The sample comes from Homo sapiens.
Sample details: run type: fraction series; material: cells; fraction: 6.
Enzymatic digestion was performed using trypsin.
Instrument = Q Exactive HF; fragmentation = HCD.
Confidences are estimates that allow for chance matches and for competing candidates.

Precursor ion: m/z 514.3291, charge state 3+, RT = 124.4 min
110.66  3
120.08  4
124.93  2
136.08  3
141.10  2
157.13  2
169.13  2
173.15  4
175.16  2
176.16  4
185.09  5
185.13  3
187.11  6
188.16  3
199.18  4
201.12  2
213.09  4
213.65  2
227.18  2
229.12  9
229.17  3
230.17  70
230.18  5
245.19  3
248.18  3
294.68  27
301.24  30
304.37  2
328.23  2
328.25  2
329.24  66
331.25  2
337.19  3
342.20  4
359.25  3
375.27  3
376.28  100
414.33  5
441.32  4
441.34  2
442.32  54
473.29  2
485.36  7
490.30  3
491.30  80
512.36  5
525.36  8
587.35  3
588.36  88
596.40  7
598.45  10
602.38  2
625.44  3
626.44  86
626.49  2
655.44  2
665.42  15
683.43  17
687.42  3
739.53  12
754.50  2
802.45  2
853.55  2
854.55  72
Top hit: [TMT6plex]-VLALLDVPDK[TMT6plex]
Certainty: 99%
Molecular formula: C66[13C]8H127N13[15N]2O19
Share of listed intensity explained: 84%
Bonds covered: 8 of 9
Source protein: Golgi-resident adenosine 3',5'-bisphosphate 3'-phosphatase (BPNT2, Q9NX62)
Position in protein: 273-282
Taxon: Homo sapiens
Order taken from the database: A3-L4
Fragment assignments:
110.66  3 (unknown)
120.08  4 (unknown)
124.93  2 (unknown)
136.08  3 (unknown)
141.10  2 (unknown)
157.13  2 (int(LA-CO))
169.13  2 (unknown)
173.15  4 (unknown)
175.16  2 (unknown)
176.16  4 (unknown)
185.09  5 (int(PD-CO))
185.13  3 (int(LA))
187.11  6 (unknown)
188.16  3 (unknown)
199.18  4 (int(LL-CO))
201.12  2 (int(LD-CO))
213.09  4 (int(PD))
213.65  2 (unknown)
227.18  2 (int(LL))
229.12  9 (int(LD))
229.17  3 (unknown)
230.17  70 (cleaved tag)
230.18  5 (unknown)
245.19  3 (unknown)
248.18  3 (unknown)
294.68  27 (y3++)
301.24  30 (a1)
304.37  2 (unknown)
328.23  2 (unknown)
328.25  2 (unknown)
329.24  66 (b1)
331.25  2 (unknown)
337.19  3 (unknown)
342.20  4 (int(LLD))
359.25  3 (y1-NH3)
375.27  3 (unknown)
376.28  100 (y1)
414.33  5 (a2)
441.32  4 (unknown)
441.34  2 (unknown)
442.32  54 (b2)
473.29  2 (y2-H2O)
485.36  7 (a3)
490.30  3 (unknown)
491.30  80 (y2)
512.36  5 (unknown)
525.36  8 (unknown)
587.35  3 (unknown)
588.36  88 (y3)
596.40  7 (unknown)
598.45  10 (a4)
602.38  2 (unknown)
625.44  3 (unknown)
626.44  86 (b4)
626.49  2 (unknown)
655.44  2 (unknown)
665.42  15 (unknown)
683.43  17 (unknown)
687.42  3 (y4)
739.53  12 (b5)
754.50  2 (unknown)
802.45  2 (y5)
853.55  2 (unknown)
854.55  72 (b6)